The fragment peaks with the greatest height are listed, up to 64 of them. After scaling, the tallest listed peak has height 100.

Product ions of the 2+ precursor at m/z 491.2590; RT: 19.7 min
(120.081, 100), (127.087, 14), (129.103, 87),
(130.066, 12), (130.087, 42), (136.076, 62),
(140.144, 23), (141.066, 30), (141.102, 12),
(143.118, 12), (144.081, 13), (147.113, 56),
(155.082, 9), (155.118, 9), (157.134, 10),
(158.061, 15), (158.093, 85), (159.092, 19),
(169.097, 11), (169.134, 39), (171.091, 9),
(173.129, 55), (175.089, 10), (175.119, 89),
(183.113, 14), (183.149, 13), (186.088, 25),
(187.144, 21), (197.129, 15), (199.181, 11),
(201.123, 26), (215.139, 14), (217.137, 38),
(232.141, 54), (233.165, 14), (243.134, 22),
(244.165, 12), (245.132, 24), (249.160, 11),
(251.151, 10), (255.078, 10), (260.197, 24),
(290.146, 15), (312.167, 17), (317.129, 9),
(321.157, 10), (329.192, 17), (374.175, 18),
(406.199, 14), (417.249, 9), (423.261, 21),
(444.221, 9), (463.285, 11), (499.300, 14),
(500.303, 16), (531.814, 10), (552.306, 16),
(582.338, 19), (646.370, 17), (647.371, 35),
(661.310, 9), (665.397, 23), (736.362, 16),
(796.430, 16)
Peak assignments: y1+ = 147.113; y2+ = 260.197; y3+ = 423.261; y4+ = 552.306; y6+ = 796.430; b2+ = 186.088; b3+ = 317.129; y1-H2O+ = 129.103; y1-NH3+ = 130.087; a2+ = 158.093; internal MLE = 374.175; internal LEY = 406.199; immonium Y = 136.076
Leading candidate: NAMLEYLK
Chance of being right: 0.99
Also possible: nothing close
Modified residues: none | Elemental formula: C44H72N10O13S | Precursor mass error: +3.4 ppm | Bonds covered: 6 of 7 | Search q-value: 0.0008 | Protein's organism: Homo sapiens | Observed mass: 980.503 Da | Specificity: one end was not made by the enzyme | Stretches of unproven order: N1-A2

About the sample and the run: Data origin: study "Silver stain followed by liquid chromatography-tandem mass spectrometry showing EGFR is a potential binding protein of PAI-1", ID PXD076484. This one is from Homo sapiens. Sample conditions: strain: Panc-1; material: pancreatic ductal adenocarcinoma cells; treatment: pull-down with bait Flag-PAI-1; extract: anti-Flag immunoprecipitate. Proteins were proteolysed with trypsin. Spectra were recorded on Q Exactive Plus using HCD fragmentation.